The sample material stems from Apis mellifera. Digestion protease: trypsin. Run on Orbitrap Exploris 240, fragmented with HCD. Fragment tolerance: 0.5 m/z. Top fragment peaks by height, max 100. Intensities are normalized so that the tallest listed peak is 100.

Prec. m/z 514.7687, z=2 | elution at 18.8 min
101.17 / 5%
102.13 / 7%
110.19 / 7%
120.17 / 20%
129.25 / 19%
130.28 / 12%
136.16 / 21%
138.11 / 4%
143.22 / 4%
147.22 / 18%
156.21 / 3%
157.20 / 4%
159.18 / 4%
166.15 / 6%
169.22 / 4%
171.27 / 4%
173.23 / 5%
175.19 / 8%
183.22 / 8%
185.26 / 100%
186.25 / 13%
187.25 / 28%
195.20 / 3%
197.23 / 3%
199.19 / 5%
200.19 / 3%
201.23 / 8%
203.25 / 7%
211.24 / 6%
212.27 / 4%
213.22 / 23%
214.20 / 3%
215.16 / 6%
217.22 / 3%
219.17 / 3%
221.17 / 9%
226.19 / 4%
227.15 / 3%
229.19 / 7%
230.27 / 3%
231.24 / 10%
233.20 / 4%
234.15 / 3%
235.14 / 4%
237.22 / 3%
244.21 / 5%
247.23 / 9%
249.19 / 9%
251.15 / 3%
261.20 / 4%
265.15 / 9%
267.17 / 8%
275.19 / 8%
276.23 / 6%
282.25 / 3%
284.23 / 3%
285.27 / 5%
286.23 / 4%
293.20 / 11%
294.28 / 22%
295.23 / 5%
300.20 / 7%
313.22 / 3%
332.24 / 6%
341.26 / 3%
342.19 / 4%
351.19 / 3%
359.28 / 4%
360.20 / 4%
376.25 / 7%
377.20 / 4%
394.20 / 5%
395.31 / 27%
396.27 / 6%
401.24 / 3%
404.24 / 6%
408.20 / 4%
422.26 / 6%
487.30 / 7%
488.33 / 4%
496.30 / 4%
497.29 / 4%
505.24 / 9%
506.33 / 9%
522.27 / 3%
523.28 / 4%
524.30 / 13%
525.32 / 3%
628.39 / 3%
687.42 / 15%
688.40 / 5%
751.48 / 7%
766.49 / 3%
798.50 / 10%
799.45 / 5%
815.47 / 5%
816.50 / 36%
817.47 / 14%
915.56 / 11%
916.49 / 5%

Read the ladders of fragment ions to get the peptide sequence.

The precursor at m/z 514.7687, charge 2+, has a neutral mass of 1027.523 Da.

y ions, from the C-terminus, starting at water plus a proton (19.018):
y1 147.22: +128.20 = K/Q
y2 294.28: +147.06 = F
y3 395.31: +101.03 = T
y4 524.30: +128.99 = E
y5 687.42: +163.12 = Y
y6 816.50: +129.08 = E
y7 915.56: +99.06 = V
Interval from the last y ion to the full peptide (MH+): 112.97 = L/I

b ions, from the N-terminus, starting at a proton (1.007):
b2 213.22: +212.21 = tentatively D + P, or L/I + V, order unknown
b3 342.19: +128.97 = E

Matched peptide: LVEYETFK. Calculated mass: 1027.523 Da. The masses do not tell L from I or K from Q, so that choice is not read from the ladders.

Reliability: high
Fragment ions: 120.17: imm. F, 129.25: y1-18, 136.16: imm. Y, 147.22: y1, 185.26: a2, 195.20: b2-18, 213.22: b2, 294.28: y2, 342.19: b3, 395.31: y3, 396.27: y3+i, 487.30: b4-18, 524.30: y4, 525.32: y4+i, 687.42: y5, 688.40: y5+i, 798.50: y6-18, 816.50: y6, 817.47: y6+i, 915.56: y7, 916.49: y7+i